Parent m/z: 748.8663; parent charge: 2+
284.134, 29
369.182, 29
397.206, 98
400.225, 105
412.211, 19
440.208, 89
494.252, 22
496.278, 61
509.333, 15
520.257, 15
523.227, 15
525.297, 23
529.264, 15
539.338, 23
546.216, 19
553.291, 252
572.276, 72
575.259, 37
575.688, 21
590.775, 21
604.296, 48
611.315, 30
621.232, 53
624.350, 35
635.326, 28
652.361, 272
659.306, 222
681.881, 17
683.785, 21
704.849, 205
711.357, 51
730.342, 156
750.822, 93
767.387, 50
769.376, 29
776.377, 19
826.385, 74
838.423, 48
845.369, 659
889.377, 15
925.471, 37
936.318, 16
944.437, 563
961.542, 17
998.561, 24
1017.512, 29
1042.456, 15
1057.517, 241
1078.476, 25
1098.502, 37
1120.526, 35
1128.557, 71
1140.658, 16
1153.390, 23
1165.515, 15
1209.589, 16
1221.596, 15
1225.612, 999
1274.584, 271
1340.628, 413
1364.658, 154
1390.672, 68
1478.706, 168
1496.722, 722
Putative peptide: GVDPALVDASGDPQR (confidence 0.99)
Modified residues: none
Chemical formula: C62H101N19O24
Monoisotopic mass: 1495.7267 Da
Precursor mass error: -5.8 ppm
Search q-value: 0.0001
Protein match: Peptide transporter PTR2-A (PDIGIT_LOCUS1257, A0A9W4U4Y9)
Residues: 10-24
Neutral mass: 1495.718 Da
Termini: one end was not made by the enzyme
Annotated peaks: 400.225 [y3], 572.276 [y5], 659.306 [y6], 730.342 [y7], 845.369 [y8], 944.437 [y9], 1057.517 [y10], 529.264 [y10^2+], 1128.557 [y11], 1225.612 [y12], 1340.628 [y13], 440.208 [b5], 553.291 [b6], 652.361 [b7], 767.387 [b8], 838.423 [b9], 520.257 [y10-H2O^2+], 604.296 [y12-H2O^2+], 711.357 [y14-H2O^2+], 525.297 [a6], 1496.722 [precursor], 397.206 [int(DPAL)]

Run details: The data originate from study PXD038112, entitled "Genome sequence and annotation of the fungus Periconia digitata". The sample derives from Periconia digitata. The sample was digested using trypsin. Tandem mass spectra were obtained on timsTOF Pro.